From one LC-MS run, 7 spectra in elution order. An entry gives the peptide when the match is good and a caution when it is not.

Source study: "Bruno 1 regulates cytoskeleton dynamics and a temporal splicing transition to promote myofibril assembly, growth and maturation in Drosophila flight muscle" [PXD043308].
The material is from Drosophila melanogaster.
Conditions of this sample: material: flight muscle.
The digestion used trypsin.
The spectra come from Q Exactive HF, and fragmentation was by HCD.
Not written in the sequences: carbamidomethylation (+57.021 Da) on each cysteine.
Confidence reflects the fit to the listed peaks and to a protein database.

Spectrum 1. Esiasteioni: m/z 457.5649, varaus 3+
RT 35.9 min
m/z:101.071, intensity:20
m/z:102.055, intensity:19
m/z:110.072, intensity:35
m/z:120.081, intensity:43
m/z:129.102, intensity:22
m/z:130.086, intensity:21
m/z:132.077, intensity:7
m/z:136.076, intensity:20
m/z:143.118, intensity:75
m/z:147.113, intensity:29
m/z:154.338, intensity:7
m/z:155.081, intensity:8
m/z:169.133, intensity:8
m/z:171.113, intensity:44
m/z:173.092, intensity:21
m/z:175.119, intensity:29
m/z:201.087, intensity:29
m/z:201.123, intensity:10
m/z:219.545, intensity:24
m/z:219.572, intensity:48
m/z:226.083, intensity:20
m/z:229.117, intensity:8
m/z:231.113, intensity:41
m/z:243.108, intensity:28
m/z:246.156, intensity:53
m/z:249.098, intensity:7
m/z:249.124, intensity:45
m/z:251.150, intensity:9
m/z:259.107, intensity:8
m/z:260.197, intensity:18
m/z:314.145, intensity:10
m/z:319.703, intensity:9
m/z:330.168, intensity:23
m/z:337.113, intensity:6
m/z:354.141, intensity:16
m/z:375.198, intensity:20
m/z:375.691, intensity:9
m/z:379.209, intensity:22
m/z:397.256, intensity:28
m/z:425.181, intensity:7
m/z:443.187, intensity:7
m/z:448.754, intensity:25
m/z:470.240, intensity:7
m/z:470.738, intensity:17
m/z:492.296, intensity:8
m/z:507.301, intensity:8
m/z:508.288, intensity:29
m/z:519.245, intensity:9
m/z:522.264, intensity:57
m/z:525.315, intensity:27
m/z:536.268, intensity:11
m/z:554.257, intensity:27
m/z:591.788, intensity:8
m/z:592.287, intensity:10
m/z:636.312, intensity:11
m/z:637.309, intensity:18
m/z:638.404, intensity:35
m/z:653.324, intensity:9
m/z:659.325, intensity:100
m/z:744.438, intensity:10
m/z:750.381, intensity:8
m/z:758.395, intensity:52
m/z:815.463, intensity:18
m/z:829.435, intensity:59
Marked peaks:
m/z 659.325: y5
m/z 143.118: a2
m/z 829.435: y7
m/z 522.264: y4
m/z 246.156: y2
m/z 758.395: y6
m/z 171.113: b2
m/z 120.081: Imm-F
m/z 110.072: Imm-H
m/z 175.119: y1
m/z 201.087: int(AE)
m/z 243.108: int(NQ)
m/z 330.168: y5²⁺
m/z 173.092: int(AE-CO)
m/z 375.198: y3
m/z 101.071: Imm-Q
m/z 102.055: Imm-E
m/z 470.738: y8-NH3²⁺
m/z 536.268: y9²⁺
m/z 636.312: y11²⁺
m/z 314.145: int(NQA)
m/z 592.287: y10-H2O²⁺ iso1
m/z 591.788: y10-H2O²⁺
m/z 443.187: int(AENQ)
m/z 470.240: y8-H2O²⁺
Call: VAENQAVHFEAR
Probability correct: 99%
Error: -0.7 ppm; Intensity explained: 53%

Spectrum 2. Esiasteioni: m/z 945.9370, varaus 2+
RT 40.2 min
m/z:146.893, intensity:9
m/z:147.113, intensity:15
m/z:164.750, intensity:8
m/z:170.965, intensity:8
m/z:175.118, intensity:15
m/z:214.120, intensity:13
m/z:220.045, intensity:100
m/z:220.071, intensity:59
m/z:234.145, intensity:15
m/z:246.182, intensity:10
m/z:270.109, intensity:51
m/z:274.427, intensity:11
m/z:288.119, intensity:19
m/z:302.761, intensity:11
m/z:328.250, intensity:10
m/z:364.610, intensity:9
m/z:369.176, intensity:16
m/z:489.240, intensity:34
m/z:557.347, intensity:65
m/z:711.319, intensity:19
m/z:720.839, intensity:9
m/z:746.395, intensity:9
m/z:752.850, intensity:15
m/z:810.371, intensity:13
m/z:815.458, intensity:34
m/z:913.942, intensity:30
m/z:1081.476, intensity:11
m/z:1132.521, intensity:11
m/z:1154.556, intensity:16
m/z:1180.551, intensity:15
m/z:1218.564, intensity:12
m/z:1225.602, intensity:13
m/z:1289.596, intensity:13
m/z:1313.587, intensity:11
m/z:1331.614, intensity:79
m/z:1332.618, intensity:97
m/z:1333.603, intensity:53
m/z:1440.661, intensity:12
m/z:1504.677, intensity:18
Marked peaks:
m/z 270.109: b3-H2O
m/z 913.942: parent-CH4SO²⁺
m/z 288.119: b3
m/z 711.319: y7
m/z 1504.677: y15
m/z 369.176: b4-H2O
m/z 1154.556: y12-CH4SO
m/z 752.850: y15²⁺
m/z 1180.551: b12
m/z 234.145: y2
m/z 147.113: y1
m/z 1289.596: y13
m/z 1225.602: y13-CH4SO
m/z 810.371: y8
m/z 1218.564: y12
m/z 1081.476: b11
Call: DATVSQAGDHVVMM[Oxidation]GAASK
Probability correct: 50%
Runners-up: DATVSQAGDHVVM[Oxidation]MGAASK (confidence 40%)

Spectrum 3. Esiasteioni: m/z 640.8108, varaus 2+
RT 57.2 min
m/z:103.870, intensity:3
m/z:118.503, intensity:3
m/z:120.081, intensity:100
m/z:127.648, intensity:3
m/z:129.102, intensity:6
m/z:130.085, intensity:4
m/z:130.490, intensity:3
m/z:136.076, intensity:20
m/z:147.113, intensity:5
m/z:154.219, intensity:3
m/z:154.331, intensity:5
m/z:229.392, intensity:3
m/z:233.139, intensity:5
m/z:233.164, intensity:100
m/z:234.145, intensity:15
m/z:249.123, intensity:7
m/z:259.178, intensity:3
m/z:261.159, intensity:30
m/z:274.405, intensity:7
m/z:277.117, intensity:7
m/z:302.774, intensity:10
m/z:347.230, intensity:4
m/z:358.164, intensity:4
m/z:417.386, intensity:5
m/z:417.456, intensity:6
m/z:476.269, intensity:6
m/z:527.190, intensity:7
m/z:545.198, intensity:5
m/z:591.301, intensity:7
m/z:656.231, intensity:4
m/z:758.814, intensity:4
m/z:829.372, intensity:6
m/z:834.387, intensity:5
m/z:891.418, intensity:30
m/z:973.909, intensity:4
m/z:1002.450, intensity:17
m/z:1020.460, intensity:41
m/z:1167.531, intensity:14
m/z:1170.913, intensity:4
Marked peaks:
m/z 120.081: Imm-F
m/z 233.164: a2
m/z 1020.460: y9
m/z 261.159: b2
m/z 891.418: y8
m/z 1002.450: y9-H2O
m/z 234.145: y2
m/z 1167.531: y10
m/z 249.123: int(FE-CO)
m/z 277.117: int(FE)
m/z 591.301: y5
m/z 476.269: y4
m/z 129.102: y1-H2O
m/z 147.113: y1
m/z 130.085: y1-NH3
m/z 347.230: y3
Call: LFEGGWDEISK
Probability correct: 99%
Error: -1.1 ppm; Intensity explained: 77%

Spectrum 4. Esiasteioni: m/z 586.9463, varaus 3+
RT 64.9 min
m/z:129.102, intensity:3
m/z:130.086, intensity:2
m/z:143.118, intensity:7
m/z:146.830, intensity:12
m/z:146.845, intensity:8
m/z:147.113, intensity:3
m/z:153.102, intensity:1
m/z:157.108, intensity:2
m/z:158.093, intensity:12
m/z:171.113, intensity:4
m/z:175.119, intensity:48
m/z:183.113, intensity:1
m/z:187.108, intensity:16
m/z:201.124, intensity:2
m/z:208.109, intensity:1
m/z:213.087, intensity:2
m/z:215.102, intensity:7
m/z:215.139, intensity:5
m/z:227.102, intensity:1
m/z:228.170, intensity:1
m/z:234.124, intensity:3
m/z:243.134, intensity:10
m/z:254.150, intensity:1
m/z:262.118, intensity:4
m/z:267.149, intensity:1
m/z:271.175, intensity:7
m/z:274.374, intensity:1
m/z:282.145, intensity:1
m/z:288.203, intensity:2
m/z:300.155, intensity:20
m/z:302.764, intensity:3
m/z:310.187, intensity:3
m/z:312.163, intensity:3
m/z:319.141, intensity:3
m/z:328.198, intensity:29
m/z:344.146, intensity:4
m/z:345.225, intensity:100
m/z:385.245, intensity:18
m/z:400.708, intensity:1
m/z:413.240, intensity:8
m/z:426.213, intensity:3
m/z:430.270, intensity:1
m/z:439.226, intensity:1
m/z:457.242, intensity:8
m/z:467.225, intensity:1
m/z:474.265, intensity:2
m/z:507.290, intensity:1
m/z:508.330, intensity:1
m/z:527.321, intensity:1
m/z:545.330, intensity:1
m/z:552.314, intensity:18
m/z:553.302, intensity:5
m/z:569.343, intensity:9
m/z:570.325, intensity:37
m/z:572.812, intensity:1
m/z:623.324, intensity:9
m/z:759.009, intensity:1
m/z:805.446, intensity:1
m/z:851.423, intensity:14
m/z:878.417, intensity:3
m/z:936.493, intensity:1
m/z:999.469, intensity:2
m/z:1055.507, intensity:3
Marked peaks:
m/z 175.119: y1
m/z 187.108: a2
m/z 851.423: y7
m/z 158.093: y1-NH3
m/z 623.324: y5
m/z 215.102: b2
m/z 344.146: b3
m/z 1055.507: y9
m/z 319.141: int(NFG)
m/z 426.213: y7²⁺
m/z 312.163: y5²⁺
m/z 157.108: y1-H2O
Call: DVEVNFGFPMPHVDR
Probability correct: 90%
Error: -1.4 ppm; Intensity explained: 25%

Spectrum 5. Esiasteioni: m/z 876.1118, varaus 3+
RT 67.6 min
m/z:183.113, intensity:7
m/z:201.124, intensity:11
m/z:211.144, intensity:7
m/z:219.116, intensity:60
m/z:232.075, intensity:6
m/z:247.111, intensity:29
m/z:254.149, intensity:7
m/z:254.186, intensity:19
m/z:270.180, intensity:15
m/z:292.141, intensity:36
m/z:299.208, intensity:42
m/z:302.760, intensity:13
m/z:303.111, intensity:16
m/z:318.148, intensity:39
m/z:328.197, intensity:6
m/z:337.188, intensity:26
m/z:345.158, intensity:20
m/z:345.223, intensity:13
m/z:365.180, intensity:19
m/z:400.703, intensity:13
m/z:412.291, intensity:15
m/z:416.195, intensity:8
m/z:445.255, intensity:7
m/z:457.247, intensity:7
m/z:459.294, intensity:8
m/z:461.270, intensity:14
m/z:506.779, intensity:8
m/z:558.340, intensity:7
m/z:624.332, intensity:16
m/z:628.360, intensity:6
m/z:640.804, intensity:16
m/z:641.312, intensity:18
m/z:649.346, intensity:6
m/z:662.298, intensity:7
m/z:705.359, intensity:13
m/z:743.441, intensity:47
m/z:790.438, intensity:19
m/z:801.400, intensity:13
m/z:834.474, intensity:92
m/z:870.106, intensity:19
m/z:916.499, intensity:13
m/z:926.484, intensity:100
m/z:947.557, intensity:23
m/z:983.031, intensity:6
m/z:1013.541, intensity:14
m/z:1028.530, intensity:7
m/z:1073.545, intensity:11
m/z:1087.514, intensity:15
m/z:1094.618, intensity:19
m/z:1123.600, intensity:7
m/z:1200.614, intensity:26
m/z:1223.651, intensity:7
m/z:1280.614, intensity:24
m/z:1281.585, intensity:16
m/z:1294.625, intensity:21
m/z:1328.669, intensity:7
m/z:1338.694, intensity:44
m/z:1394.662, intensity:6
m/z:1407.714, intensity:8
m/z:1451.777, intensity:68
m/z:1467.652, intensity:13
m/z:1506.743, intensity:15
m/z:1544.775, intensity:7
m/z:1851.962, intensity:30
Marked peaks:
m/z 926.484: y16²⁺
m/z 219.116: a2
m/z 318.148: b3
m/z 1851.962: y16
m/z 247.111: b2
m/z 1294.625: y11
m/z 345.158: int(CAL)
m/z 870.106: parent-H2O³⁺
m/z 303.111: int(ACA)
m/z 201.124: y2-NH3
m/z 459.294: y4
m/z 1407.714: y12
m/z 416.195: int(ACAL)
m/z 254.149: b3-CH4SO
m/z 445.255: int(PPLH)
m/z 662.298: b6
m/z 183.113: b2-CH4SO
m/z 1544.775: y13
m/z 558.340: int(PPLHL)
m/z 983.031: y17²⁺
m/z 328.197: y3-H2O
Call: M[Oxidation]VACALIPPLHLSYNENDILQAK
Probability correct: 90%
Error: -6.1 ppm; Intensity explained: 33%

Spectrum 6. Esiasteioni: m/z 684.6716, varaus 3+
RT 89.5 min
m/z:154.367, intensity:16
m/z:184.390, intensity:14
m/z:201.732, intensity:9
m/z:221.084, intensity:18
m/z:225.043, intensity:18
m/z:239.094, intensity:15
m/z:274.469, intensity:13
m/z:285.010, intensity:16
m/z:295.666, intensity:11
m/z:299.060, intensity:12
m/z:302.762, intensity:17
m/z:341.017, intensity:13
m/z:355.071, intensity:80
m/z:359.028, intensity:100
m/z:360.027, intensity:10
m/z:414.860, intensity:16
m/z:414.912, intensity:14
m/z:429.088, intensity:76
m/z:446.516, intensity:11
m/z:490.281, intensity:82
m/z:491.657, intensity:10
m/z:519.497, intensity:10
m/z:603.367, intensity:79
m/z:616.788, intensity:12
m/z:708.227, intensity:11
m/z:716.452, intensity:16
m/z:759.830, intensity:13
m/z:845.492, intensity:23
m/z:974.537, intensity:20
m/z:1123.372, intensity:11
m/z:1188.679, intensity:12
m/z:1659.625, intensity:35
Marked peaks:
m/z 490.281: y4
m/z 603.367: y5
m/z 845.492: y7
m/z 974.537: y8
m/z 716.452: y6
Call: AETNFADTEVEELIAMLR
Probability correct: 90%
Error: +2.4 ppm; Intensity explained: 27%

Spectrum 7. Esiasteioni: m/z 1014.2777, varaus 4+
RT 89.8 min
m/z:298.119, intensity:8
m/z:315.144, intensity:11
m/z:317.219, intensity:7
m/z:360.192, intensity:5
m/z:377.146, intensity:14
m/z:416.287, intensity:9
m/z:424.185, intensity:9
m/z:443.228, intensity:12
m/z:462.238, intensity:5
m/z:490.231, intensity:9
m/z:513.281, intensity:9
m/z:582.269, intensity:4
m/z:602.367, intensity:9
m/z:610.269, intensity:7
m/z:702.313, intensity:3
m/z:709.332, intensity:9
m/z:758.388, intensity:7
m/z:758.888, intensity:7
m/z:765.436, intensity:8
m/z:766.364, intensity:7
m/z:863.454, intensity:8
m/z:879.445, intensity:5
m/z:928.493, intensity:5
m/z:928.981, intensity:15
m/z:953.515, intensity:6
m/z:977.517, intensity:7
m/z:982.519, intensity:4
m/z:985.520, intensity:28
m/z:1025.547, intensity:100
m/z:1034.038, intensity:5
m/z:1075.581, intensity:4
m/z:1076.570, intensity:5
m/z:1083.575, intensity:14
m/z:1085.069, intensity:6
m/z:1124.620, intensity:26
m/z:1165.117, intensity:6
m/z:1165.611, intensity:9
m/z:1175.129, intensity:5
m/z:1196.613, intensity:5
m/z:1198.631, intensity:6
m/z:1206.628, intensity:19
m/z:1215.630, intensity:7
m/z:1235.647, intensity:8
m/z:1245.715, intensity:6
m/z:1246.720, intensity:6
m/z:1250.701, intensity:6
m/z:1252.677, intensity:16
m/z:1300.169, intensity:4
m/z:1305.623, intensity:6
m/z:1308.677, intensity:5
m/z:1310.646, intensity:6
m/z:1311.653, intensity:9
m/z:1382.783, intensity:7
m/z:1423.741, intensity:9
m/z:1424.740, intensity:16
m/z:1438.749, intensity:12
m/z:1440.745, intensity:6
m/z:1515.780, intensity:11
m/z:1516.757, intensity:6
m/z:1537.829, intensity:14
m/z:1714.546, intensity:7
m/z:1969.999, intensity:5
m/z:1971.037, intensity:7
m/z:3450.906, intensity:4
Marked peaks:
m/z 1025.547: y8
m/z 985.520: b18²⁺
m/z 1124.620: y9
m/z 1206.628: b22-H2O²⁺
m/z 1252.677: y10
m/z 928.981: b17²⁺
m/z 1083.575: b20²⁺
m/z 1438.749: y11
m/z 315.144: int(WQ)
m/z 1515.780: b14
m/z 709.332: int(PYYWV)
m/z 602.367: y5
m/z 1165.611: b21²⁺ iso1
m/z 424.185: int(PYY)
m/z 416.287: y4
m/z 513.281: y8²⁺
m/z 765.436: y6
m/z 1235.647: y10-NH3
m/z 863.454: b16²⁺
m/z 758.888: b14²⁺ iso1
m/z 610.269: int(PYYW)
m/z 758.388: b14²⁺
m/z 1215.630: b22²⁺
m/z 317.219: y3
m/z 1305.623: b12
m/z 1165.117: b21²⁺
m/z 928.493: y7
m/z 1969.999: b18
m/z 360.192: int(PVY)
m/z 1034.038: b19²⁺
m/z 1308.677: b23²⁺
m/z 702.313: b7-H2O
Call: ATM[Oxidation]LESAPHLTHPLPIMLPVYTWWQVPYYWVGIK
Probability correct: 98%
Error: +2.3 ppm; Intensity explained: 65%